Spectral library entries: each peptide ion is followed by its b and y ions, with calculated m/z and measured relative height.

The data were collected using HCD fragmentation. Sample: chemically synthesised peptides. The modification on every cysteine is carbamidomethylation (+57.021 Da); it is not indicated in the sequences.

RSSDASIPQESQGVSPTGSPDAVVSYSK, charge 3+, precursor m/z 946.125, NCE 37
147.11	4	y1
199.11	5	y3(2+)
234.14	14	y2
331.17	2	b3
397.21	7	y3
446.20	28	b4
484.24	27	y4
517.24	6	b5
536.26	2	b10(2+)
583.31	20	y5
604.27	34	b6
654.33	5	y13(2+)
672.31	11	b13(2+)
682.38	6	y6
717.35	100	b7
753.41	11	y7
814.41	3	b8
868.44	2	y8
942.46	10	b9
965.49	21	y9
1052.53	4	y10
1071.51	12	b10
1109.55	9	y11
1158.54	5	b11
1210.59	5	y12
1220.58	1	b25(2+)
1286.60	3	b12
1307.65	13	y13
1343.62	8	b13
1345.63	1	b27(2+)
1394.68	8	y14
1442.69	3	b14
1529.72	3	b15
1550.77	1	y16

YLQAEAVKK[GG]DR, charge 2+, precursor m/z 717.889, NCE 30
175.12	15	y1
277.15	28	b2
290.15	11	y2
405.21	37	b3
476.25	15	b4
480.27	6	y7(2+)
515.79	22	y8(2+)
532.28	25	y3
579.81	95	y9(2+)
605.29	8	b5
636.36	49	y10(2+)
660.38	59	y4
676.33	13	b6
759.45	36	y5
775.40	6	b7
830.48	71	y6
959.53	77	y7
1030.56	100	y8
1145.63	4	b9
1158.62	51	y9
1260.66	9	b10

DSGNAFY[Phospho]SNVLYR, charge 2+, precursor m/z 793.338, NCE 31
175.12	17	y1
203.07	16	b2
260.09	4	b3
338.18	28	y2
374.13	12	b4
445.17	25	b5
451.27	36	y3
550.33	8	y4
571.26	14	y8(2+)
592.24	2	b6
606.78	8	y9(2+)
664.38	11	y5
751.41	54	y6
994.44	100	y7
1135.41	2	b10
1141.51	95	y8
1212.54	44	y9
1326.59	2	y10
1383.61	2	y11

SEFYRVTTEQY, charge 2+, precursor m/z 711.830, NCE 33
182.08	73	y1
217.08	83	b2
310.14	29	y2
364.15	18	b3
442.22	3	b7(2+)
540.23	2	y4
557.26	2	b9(2+)
641.28	3	y5
683.31	44	b5
782.38	23	b6
883.43	38	b7
896.45	19	y7
984.48	34	b8
1059.51	19	y8
1113.52	100	b9
1206.58	23	y9
1241.58	22	b10

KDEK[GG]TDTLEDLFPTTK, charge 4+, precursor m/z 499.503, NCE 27
147.11	3	y1
223.63	25	y4(2+)
244.13	1	b2
248.16	10	y2
297.17	5	y5(2+)
349.21	8	y3
373.17	3	b3
416.20	2	b6(2+)
446.26	100	y4
523.26	9	b8(2+)
587.78	8	b9(2+)
593.33	20	y5
615.31	3	b4
645.30	62	b10(2+)
701.84	19	b11(2+)
706.41	2	y6
716.36	2	b5
821.44	3	y7
831.38	3	b6
932.43	6	b7
950.48	1	y8
1045.52	2	b8
1289.59	5	b10